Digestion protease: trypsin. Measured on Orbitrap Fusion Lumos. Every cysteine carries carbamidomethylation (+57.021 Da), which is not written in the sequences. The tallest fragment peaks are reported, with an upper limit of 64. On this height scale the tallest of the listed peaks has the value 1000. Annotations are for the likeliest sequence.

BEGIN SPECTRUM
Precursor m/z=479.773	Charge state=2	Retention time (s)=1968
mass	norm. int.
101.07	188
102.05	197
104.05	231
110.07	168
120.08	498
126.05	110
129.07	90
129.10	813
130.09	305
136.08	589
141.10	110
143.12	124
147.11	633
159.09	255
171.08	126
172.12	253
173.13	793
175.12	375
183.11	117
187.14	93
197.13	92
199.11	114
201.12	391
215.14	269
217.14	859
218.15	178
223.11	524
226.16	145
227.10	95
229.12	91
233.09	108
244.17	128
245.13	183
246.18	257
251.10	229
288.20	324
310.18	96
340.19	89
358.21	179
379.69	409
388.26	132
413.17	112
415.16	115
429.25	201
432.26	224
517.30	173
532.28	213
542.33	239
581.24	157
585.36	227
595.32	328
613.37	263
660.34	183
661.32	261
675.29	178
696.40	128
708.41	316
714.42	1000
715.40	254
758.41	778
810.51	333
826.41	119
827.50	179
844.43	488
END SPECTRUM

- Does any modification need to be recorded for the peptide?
  Nope.

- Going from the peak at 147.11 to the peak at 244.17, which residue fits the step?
  Observed 97.06, residue mass 97.05, matched to proline (P).

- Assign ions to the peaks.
  * 147.11 = y1
* 244.17 = y2
* 358.21 = y4
* 429.25 = y5
* 542.33 = y6
* 613.37 = y7
* 714.42 = y8
* 827.50 = y9
* 245.13 = b2
* 129.10 = y1-H2O
* 130.09 = y1-NH3
* 226.16 = y2-H2O
* 696.40 = y8-H2O
* 217.14 = a2
* 104.05 = M immonium

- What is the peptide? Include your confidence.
  MLTALAGGPK
Certainty: 99%